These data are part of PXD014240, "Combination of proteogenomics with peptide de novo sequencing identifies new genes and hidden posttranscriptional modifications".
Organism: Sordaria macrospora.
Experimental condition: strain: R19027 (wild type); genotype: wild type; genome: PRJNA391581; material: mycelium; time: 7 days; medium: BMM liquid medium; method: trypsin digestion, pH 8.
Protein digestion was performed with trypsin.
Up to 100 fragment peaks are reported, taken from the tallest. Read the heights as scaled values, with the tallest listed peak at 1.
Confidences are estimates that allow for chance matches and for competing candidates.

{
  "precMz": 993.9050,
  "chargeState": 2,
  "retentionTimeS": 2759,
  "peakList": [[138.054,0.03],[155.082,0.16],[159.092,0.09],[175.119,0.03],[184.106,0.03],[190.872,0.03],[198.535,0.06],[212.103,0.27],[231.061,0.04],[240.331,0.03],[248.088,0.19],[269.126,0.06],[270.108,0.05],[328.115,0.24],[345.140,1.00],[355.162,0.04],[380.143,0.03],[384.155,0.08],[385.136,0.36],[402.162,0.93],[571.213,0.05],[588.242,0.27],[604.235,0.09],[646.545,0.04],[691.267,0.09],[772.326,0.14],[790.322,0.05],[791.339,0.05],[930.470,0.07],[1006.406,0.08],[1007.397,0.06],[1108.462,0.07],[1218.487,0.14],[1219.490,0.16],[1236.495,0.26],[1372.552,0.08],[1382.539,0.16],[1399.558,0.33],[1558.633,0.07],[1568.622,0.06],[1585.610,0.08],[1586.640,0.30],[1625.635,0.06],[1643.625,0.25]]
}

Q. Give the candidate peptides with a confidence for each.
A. TYHSDSVTDTEYWGPND (99%)

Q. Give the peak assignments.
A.
- internal-GP, 155.082
- imm(W), 159.092
- internal-PN-CO, 184.106
- internal-PN, 212.103
- y2-NH3, 231.061
- y2, 248.088
- internal-GPN, 269.126
- y3-NH3, 328.115
- y3, 345.140
- y4-H2O, 384.155
- y4-NH3, 385.136
- y4, 402.162
- y5-NH3, 571.213
- y5, 588.242
- b5, 604.235
- b6, 691.267
- b7-H2O, 772.326
- b7, 790.322
- b9, 1006.406
- b11-H2O, 1218.487
- b11-H2O iso1, 1219.490
- b11, 1236.495
- b12, 1399.558
- y14-NH3, 1568.622
- y14, 1585.610

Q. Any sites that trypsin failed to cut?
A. The peptide contains none.

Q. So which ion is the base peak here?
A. It is y3 at m/z 345.140: the last 3 residues (PND), charge 1+.